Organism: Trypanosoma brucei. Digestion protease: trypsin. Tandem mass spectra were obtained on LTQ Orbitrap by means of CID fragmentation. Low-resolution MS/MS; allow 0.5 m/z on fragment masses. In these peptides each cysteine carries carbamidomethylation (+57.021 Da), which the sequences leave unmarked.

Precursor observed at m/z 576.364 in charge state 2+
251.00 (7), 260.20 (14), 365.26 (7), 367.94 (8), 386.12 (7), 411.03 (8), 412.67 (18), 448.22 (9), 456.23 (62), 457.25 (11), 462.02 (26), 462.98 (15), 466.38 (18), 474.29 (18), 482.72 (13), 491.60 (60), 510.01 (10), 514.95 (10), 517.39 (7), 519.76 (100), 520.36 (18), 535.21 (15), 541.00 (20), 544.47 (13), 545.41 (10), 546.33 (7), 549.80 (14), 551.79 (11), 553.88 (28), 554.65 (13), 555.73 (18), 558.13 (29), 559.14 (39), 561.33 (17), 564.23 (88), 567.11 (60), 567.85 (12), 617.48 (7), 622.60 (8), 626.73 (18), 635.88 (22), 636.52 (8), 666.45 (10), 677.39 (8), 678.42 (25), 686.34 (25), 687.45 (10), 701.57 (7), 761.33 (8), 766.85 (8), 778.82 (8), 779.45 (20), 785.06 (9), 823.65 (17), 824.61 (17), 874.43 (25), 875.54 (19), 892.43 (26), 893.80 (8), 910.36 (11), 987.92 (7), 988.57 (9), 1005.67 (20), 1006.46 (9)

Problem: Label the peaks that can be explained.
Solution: 260.20: y2; 474.29: y4; 686.34: y6; 823.65: y7; 491.60: y9²⁺; 519.76: y10²⁺; 466.38: b5; 678.42: b7; 779.45: b8; 892.43: b9; 1005.67: b10; 448.22: b5-H2O; 561.33: b6-H2O; 874.43: b9-H2O; 456.23: y8²⁺ or y4-H2O; 567.11: precursor-H2O²⁺; 687.45: y6 13C

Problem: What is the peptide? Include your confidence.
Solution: IGASHIVTILK (0.99)

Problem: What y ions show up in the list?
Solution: y2, y4, y6, y7, y9 and y10.

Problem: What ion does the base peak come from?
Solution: Identity of m/z 519.76: y10²⁺ - the last 10 residues (GASHIVTILK), charge 2+.

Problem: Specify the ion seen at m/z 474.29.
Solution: What appears at m/z 474.29 is y4, namely the last 4 residues (TILK), charge 1+.